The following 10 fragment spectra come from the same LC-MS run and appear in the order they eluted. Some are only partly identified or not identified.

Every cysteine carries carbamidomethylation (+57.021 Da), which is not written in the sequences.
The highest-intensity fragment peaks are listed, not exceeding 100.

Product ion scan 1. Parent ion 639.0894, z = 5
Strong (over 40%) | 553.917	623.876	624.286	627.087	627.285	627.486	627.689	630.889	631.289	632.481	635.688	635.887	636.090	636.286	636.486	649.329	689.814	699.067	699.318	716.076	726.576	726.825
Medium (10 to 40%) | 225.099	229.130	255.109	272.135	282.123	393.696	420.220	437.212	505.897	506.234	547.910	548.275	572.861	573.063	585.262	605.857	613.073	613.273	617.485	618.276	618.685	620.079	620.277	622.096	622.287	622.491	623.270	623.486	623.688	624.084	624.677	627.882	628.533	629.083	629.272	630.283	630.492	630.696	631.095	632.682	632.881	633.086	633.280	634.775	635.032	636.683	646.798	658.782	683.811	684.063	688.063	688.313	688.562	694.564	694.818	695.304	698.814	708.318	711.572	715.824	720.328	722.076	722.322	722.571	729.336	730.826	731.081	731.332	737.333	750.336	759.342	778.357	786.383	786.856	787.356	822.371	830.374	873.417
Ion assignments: 548.275 -> y5, 649.329 -> y6, 786.383 -> y7, 393.696 -> y7^2+, 873.417 -> y8, 437.212 -> y8^2+, 689.814 -> y13^2+, 505.897 -> y14^3+, 786.856 -> y15^2+, 830.374 -> y16^2+, 553.917 -> y16^3+, 627.689 -> y29^5+, 272.135 -> b3, 631.289 -> b12^2+, 255.109 -> b3-17, 622.287 -> b12-18^2+, 635.688 -> p-17^5+, 506.234 -> y14^3+ iso1, 635.887 -> p-17^5+ iso1, 636.090 -> p-17^5+ iso2, 636.286 -> p-17^5+ iso3, 787.356 -> y15^2+ iso1
Interpretation: GGR(cit)QGSHHEQSVDRSGHSGSHHSHTTSQGR
Confidence: long shot, 35%
Competing matches: other [likely, 65%]

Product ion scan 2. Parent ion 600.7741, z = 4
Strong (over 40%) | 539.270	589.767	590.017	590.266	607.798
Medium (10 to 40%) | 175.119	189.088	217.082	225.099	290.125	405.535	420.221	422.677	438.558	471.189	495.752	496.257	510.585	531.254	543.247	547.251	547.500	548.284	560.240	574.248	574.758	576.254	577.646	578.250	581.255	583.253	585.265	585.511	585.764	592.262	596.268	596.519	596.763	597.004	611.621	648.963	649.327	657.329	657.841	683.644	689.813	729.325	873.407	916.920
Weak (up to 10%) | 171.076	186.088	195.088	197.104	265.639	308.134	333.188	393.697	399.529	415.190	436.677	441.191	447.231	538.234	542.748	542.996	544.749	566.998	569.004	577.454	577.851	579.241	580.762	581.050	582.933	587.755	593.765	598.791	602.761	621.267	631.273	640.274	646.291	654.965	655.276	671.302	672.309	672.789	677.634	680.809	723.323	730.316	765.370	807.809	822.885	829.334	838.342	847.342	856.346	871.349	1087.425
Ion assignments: -
Interpretation: unassigned

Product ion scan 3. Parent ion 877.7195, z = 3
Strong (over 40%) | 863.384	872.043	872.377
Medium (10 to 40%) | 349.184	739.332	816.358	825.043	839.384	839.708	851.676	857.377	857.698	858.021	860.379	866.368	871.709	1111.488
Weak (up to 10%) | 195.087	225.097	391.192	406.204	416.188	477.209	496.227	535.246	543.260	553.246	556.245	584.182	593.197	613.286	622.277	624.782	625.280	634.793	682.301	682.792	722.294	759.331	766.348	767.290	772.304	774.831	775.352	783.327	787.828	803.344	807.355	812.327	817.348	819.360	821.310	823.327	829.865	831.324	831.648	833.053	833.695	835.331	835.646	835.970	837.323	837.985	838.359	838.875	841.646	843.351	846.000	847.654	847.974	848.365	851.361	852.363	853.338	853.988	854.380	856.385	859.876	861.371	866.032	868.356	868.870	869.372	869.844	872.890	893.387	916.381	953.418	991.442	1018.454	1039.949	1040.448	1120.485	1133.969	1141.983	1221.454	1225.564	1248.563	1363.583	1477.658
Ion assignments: 349.184 -> y3, 535.246 -> y5, 622.277 -> y6, 759.331 -> y7, 816.358 -> y8, 953.418 -> y9, 477.209 -> y9^2+, 1040.448 -> y10, 1111.488 -> y11, 556.245 -> y11^2+, 634.793 -> y12^2+, 1039.949 -> y19^2+, 416.188 -> b4, 553.246 -> b5, 854.380 -> b8, 991.442 -> b9, 496.227 -> b9^2+, 1248.563 -> b11, 624.782 -> b11^2+, 1363.583 -> b12, 682.301 -> b12^2+, 1141.983 -> b21^2+, 812.327 -> y15-17^2+, 787.828 -> b14-17^2+, 871.709 -> p-18^3+, 872.043 -> p-17^3+, 625.280 -> b11^2+ iso1, 872.377 -> p-17^3+ iso1
Interpretation: DGSRHPGFHQEDR(cit)ASHGHSADSSR
Confidence: very likely, 90%
Formula: C105H155N41O40
Protein: Filaggrin (FLG, P20930)

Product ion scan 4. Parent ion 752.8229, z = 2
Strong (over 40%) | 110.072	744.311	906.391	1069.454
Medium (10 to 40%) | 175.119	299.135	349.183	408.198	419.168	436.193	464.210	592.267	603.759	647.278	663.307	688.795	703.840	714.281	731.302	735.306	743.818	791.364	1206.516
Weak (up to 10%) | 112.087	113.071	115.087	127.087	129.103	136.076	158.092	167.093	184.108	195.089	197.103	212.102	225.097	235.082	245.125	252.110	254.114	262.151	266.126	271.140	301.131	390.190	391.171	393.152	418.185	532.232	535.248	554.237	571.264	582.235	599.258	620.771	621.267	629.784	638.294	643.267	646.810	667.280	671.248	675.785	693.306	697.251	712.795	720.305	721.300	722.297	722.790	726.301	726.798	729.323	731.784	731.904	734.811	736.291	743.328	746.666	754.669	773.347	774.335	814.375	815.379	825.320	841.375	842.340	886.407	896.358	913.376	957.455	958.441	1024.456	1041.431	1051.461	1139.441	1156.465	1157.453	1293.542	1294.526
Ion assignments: 175.119 -> y1, 262.151 -> y2, 349.183 -> y3, 464.210 -> y4, 592.267 -> y5, 663.307 -> y6, 791.364 -> y7, 906.391 -> y8, 1069.454 -> y9, 1206.516 -> y10, 603.759 -> y10^2+, 1293.542 -> y11, 647.278 -> y11^2+, 675.785 -> y12^2+, 212.102 -> b2, 299.135 -> b3, 436.193 -> b4, 599.258 -> b5, 714.281 -> b6, 842.340 -> b7, 913.376 -> b8, 1041.431 -> b9, 1156.465 -> b10, 158.092 -> y1-17, 245.125 -> y2-17, 773.347 -> y7-18, 774.335 -> y7-17, 667.280 -> y12-17^2+, 418.185 -> b4-18, 419.168 -> b4-17, 582.235 -> b5-17, 697.251 -> b6-17, 825.320 -> b7-17, 896.358 -> b8-17, 1139.441 -> b10-17, 127.087 -> a1, 184.108 -> a2, 271.140 -> a3, 408.198 -> a4, 571.264 -> a5, 743.818 -> p-18^2+, 744.311 -> p-17^2+, 197.103 -> internal SH-28, 225.097 -> internal SH, 301.131 -> internal HY, 110.072 -> imm. H, 112.087 -> imm. R-17, 136.076 -> imm. Y
Interpretation: (+26)-QGSHYDQAQDSSR
Confidence: likely, 65%
Competing matches: other [long shot, 35%]

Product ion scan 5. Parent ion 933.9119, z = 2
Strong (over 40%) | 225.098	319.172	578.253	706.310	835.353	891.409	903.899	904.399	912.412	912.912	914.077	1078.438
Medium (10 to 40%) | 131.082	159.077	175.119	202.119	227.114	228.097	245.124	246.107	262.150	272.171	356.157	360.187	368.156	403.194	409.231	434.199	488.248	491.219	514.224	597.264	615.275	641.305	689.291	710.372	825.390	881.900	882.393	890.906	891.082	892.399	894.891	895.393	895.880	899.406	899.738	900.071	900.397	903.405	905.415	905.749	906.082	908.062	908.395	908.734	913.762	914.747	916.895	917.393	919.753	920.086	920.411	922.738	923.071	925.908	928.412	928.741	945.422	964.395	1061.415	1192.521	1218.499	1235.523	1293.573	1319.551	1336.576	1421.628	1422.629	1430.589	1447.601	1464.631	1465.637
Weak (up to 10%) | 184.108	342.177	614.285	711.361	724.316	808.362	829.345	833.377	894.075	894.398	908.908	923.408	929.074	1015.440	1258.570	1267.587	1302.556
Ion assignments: 175.119 -> y1, 262.150 -> y2, 319.172 -> y3, 434.199 -> y4, 491.219 -> y5, 578.253 -> y6, 706.310 -> y7, 835.353 -> y8, 964.395 -> y9, 1078.438 -> y10, 1235.523 -> y11, 1336.576 -> y12, 159.077 -> b2, 246.107 -> b3, 245.124 -> y2-17, 689.291 -> y7-17, 1061.415 -> y10-17, 1218.499 -> y11-17, 1319.551 -> y12-17, 1447.601 -> y13-18, 228.097 -> b3-18, 514.224 -> b5-17, 614.285 -> b6-18, 615.275 -> b6-17, 1015.440 -> b9-17, 131.082 -> a2
Interpretation: SASRETR(cit)NEEQSGDGSR
Confidence: likely, 70%
Competing matches: SASR(cit)ETRNEEQSGDGSR [long shot, 20%]
Protein: Filaggrin (FLG, P20930)

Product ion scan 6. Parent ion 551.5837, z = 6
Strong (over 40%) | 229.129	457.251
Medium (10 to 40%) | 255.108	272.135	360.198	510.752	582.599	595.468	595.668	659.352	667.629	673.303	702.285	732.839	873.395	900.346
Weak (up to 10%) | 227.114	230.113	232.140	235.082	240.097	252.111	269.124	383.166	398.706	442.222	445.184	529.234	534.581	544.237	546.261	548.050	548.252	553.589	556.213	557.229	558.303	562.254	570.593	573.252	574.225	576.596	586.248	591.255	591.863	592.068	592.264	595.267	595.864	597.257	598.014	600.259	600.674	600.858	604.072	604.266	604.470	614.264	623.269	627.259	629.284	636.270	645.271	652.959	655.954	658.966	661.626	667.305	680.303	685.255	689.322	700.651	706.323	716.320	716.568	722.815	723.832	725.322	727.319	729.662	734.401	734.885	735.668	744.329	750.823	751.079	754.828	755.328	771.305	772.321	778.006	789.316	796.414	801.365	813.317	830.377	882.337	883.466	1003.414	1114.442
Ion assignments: 232.140 -> y2, 360.198 -> y3, 457.251 -> y4, 229.129 -> y4^2+, 558.303 -> y5, 659.352 -> y6, 398.706 -> y7^2+, 442.222 -> y8^2+, 510.752 -> y9^2+, 689.322 -> y12^2+, 732.839 -> y13^2+, 801.365 -> y14^2+, 534.581 -> y14^3+, 553.589 -> y15^3+, 873.395 -> y16^2+, 582.599 -> y16^3+, 272.135 -> b6^2+, 706.323 -> b7, 716.320 -> b20^3+, 723.832 -> y13-18^2+, 445.184 -> internal GSYH
Interpretation: GGRQGSYHEQ(deam)SVDRSGHSGYHHSHTTPQGR isolated at M+1
Confidence: toss-up, 45%
Competing matches: GGRQGSYHEQSVDRSGHSGYHHSHTTPQGR isolated at M+2 [long shot, 30%]; GGRQ(deam)GSYHEQSVDRSGHSGYHHSHTTPQGR isolated at M+1 [long shot, 15%]
Protein: Filaggrin (FLG, P20930)

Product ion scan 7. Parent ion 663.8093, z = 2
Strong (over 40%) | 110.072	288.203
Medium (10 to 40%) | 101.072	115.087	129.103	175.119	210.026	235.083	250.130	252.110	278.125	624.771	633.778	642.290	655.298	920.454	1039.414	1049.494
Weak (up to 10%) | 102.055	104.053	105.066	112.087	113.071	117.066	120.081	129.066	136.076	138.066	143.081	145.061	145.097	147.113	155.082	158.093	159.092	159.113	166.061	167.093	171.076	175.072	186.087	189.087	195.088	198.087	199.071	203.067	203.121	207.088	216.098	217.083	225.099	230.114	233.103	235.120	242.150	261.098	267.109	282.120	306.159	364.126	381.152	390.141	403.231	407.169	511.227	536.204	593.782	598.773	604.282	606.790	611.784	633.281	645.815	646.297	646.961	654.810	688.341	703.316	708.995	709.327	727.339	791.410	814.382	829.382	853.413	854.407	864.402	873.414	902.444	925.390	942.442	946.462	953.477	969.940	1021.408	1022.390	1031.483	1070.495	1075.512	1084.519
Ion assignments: 175.119 -> y1, 288.203 -> y2, 403.231 -> y3, 791.410 -> y6, 920.454 -> y7, 1049.494 -> y8, 593.782 -> y9^2+, 278.125 -> b2, 407.169 -> b3, 1039.414 -> b8, 158.093 -> y1-17, 902.444 -> y7-18, 1031.483 -> y8-18, 261.098 -> b2-17, 390.141 -> b3-17, 1021.408 -> b8-18, 1022.390 -> b8-17, 113.071 -> a1, 250.130 -> a2, 654.810 -> p-18^2+, 655.298 -> p-17^2+, 267.109 -> internal HE, 102.055 -> imm. E, 104.053 -> imm. M, 110.072 -> imm. H, 112.087 -> imm. R-17
Interpretation: (+26)-NHEEEMKDLR
Confidence: very likely, 85%
Competing matches: other [long shot, 15%]
Protein: Keratin, type I cytoskeletal 10 (KRT10, P13645)

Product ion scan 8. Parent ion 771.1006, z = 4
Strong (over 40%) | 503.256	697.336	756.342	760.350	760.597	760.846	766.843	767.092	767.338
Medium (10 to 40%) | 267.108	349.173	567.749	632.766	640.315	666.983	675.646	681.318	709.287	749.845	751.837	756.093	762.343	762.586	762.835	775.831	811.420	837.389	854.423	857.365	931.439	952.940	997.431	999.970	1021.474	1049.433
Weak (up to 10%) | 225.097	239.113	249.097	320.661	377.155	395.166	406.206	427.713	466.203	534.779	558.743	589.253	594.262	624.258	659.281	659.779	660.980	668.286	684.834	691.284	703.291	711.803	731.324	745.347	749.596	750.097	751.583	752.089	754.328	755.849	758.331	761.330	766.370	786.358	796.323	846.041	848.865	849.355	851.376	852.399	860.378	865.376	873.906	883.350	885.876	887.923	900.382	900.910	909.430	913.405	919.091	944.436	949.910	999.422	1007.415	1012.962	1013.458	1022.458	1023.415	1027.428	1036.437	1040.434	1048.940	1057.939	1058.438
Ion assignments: 406.206 -> y4, 503.256 -> y5, 640.315 -> y6, 320.661 -> y6^2+, 697.336 -> y7, 349.173 -> y7^2+, 873.906 -> y16^2+, 909.430 -> y17^2+, 952.940 -> y18^2+, 1021.474 -> y19^2+, 681.318 -> y19^3+, 267.108 -> b2, 395.166 -> b3, 466.203 -> b4, 594.262 -> b5, 709.287 -> b6, 796.323 -> b7, 883.350 -> b8, 775.831 -> b14^2+, 857.365 -> b15^2+, 885.876 -> b16^2+, 949.910 -> b17^2+, 1007.415 -> b18^2+, 1057.939 -> b19^2+, 900.910 -> y17-17^2+, 944.436 -> y18-17^2+, 1012.962 -> y19-17^2+, 249.097 -> b2-18, 377.155 -> b3-18, 691.284 -> b6-18, 659.281 -> b12-17^2+, 1048.940 -> b19-18^2+, 1049.433 -> b19-17^2+, 239.113 -> a2, 659.779 -> b12-17^2+ iso1, 1013.458 -> y19-17^2+ iso1, 1058.438 -> b19^2+ iso1
Interpretation: HEQAQDSSRHSASQ(deam)YGQDTIRGHPGSSR isolated at M+1
Confidence: likely, 65%
Competing matches: HEQAQDSSRHSASQYGQ(deam)DTIRGHPGSSR isolated at M+1 [long shot, 25%]
Protein: Filaggrin (FLG, P20930)

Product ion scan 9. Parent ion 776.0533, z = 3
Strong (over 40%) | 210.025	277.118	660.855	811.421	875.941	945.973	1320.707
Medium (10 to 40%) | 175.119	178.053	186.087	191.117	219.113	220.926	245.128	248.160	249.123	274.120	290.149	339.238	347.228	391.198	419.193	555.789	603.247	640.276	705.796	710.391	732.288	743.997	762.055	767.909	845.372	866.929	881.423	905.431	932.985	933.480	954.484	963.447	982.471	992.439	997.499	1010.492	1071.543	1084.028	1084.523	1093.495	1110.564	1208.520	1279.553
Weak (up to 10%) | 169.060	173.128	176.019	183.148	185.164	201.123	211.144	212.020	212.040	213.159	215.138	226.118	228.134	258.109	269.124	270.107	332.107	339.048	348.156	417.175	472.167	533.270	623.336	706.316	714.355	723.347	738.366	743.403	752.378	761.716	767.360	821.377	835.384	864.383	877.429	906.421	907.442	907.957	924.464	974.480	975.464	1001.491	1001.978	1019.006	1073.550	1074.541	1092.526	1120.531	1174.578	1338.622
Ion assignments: 248.160 -> y2, 347.228 -> y3, 623.336 -> y5, 752.378 -> y6, 881.423 -> y7, 982.471 -> y8, 1110.564 -> y9, 555.789 -> y9^2+, 1320.707 -> y11, 660.855 -> y11^2+, 710.391 -> y12^2+, 767.909 -> y13^2+, 811.421 -> y14^2+, 875.941 -> y15^2+, 954.484 -> y16^2+, 1019.006 -> y17^2+, 1092.526 -> y18^2+, 290.149 -> b3, 419.193 -> b4, 866.929 -> y15-18^2+, 945.973 -> y16-17^2+, 1010.492 -> y17-17^2+, 1084.028 -> y18-17^2+, 714.355 -> b13-18^2+, 391.198 -> a4, 332.107 -> internal ESD, 339.238 -> internal PLK, 348.156 -> internal AFE, 1084.523 -> y18-17^2+ iso1
Interpretation: AAFER(cit)ESDVPLKTEEFEVTK
Confidence: very likely, 90%
Formula: C103H160N24O37
Protein: Myeloid-derived growth factor (MYDGF, Q969H8)

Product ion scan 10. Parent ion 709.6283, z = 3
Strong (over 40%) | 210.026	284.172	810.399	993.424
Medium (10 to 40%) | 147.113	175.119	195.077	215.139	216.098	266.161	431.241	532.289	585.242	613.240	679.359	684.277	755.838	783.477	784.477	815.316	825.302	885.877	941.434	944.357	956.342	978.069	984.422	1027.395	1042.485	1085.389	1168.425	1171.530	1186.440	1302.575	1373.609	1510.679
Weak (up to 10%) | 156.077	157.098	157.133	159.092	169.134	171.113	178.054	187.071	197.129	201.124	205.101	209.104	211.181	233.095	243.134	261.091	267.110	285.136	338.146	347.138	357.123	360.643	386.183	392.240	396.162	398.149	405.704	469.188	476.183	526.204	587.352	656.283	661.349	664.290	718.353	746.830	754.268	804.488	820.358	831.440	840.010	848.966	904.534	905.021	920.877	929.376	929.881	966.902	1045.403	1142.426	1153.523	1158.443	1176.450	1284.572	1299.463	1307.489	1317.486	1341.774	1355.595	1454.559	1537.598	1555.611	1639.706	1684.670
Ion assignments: 147.113 -> y1, 284.172 -> y2, 431.241 -> y3, 532.289 -> y4, 679.359 -> y5, 810.399 -> y6, 405.704 -> y6^2+, 941.434 -> y7, 1042.485 -> y8, 1171.530 -> y9, 1302.575 -> y10, 1373.609 -> y11, 1510.679 -> y12, 755.838 -> y12^2+, 1639.706 -> y13, 820.358 -> y13^2+, 885.877 -> y14^2+, 993.424 -> y16^2+, 1186.440 -> b10, 1317.486 -> b11, 266.161 -> y2-18, 661.349 -> y5-18, 1153.523 -> y9-18, 1284.572 -> y10-18, 1355.595 -> y11-18, 746.830 -> y12-18^2+, 984.422 -> y16-18^2+, 205.101 -> internal TM-28, 209.104 -> internal HA, 216.098 -> internal SQ, 233.095 -> internal TM, 261.091 -> internal ME, 267.110 -> internal EH, 285.136 -> internal FH, 338.146 -> internal EHA, 347.138 -> internal SQM, 386.183 -> internal TFH, 398.149 -> internal MEH, 469.188 -> internal MEHA, 476.183 -> internal SQME
Interpretation: (fo)-P(ox)SQMEHAMETMMFTFHK
Confidence: toss-up, 50%
Competing matches: (fo)-PSQM(ox)EHAMETMMFTFHK [long shot, 35%]; other [long shot, 15%]
Protein: Protein S100-A10 (S100A10, P60903)

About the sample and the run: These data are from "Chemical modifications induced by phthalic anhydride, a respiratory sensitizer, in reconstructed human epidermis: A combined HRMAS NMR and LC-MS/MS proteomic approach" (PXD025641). The specimen is from Homo sapiens. Proteins precipitated with ammonium acetate in methanol, reduced with DTT, alkylated with iodoacetamide, trypsin digested; C18 nanoLC (160 min gradient), Orbitrap with HCD fragmentation, data-dependent MS/MS. The sample: material: reconstructed human epidermis. The digest was prepared with trypsin. Acquisition instrument: Q Exactive HF.